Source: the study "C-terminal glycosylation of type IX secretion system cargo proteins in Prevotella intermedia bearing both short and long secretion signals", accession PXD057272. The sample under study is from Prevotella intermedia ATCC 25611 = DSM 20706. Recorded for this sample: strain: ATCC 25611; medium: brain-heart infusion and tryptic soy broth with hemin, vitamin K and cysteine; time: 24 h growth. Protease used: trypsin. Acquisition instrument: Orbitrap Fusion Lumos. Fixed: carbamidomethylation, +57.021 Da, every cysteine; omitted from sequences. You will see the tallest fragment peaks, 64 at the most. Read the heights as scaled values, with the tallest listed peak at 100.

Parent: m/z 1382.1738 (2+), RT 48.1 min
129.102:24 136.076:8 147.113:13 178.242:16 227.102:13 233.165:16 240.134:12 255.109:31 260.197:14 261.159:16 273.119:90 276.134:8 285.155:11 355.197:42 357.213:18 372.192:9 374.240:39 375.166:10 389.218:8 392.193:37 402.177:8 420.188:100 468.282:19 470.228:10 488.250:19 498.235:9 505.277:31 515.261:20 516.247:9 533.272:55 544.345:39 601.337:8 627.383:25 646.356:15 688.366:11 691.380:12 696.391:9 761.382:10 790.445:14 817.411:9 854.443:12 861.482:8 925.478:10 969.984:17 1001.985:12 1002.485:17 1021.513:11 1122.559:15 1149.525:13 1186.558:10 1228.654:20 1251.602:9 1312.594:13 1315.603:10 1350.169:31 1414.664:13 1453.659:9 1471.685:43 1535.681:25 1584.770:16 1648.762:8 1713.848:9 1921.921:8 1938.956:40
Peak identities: 147.11 (y1 +K), 260.20 (y2 +L), 374.24 (y3 +N), 544.35 (y5 +GL), 691.38 (y6 +M[Oxidation]), 854.44 (y7 +Y), 925.48 (y8 +A), 1186.56 (y10 +TC), 1315.60 (y11 +E), 1535.68 (y13 +GY), 1648.76 (y14 +I), 1001.99 (y17^2 +PEK), 273.12 (b3 +GSQ), 420.19 (b4 +F), 533.27 (b5 +I), 646.36 (b6 +I), 761.38 (b7 +D), 1228.65 (b11), 129.10 (y1-18), 357.21 (y3-17), 627.38 (y6-64), 790.45 (y7-64), 861.48 (y8-64), 1021.51 (y9-64), 1122.56 (y10-64), 1251.60 (y11-64), 1414.66 (y12-64), 1471.69 (y13-64), 1584.77 (y14-64), 1938.96 (y17-64), 969.98 (y17-64^2), 255.11 (b3-18), 402.18 (b4-18), 515.26 (b5-18), 516.25 (b5-17), 392.19 (a4), 505.28 (a5), 1350.17 (prec-64^2), 227.10 (int. PE), 233.17 (int. FI-28), 261.16 (int. FI), 276.13 (int. QF), 285.16 (int. GLN), 355.20 (int. PEK), 389.22 (int. QFI), 468.28 (int. PEKI), 688.37 (int. PEKIGY), 136.08 (Y immonium), 1002.49 (y17^2+i)
Assignment: GSQFIIDPEKIGYETCAYM[Oxidation]GLNLK, 0.99
Modifications: oxidation on M19
Molecular formula: C123H191N29O39S2
Monoisotopic mass: 2762.3295 Da
Share of listed intensity explained: 87%
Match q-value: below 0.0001
Precursor neutral mass: 2762.333 Da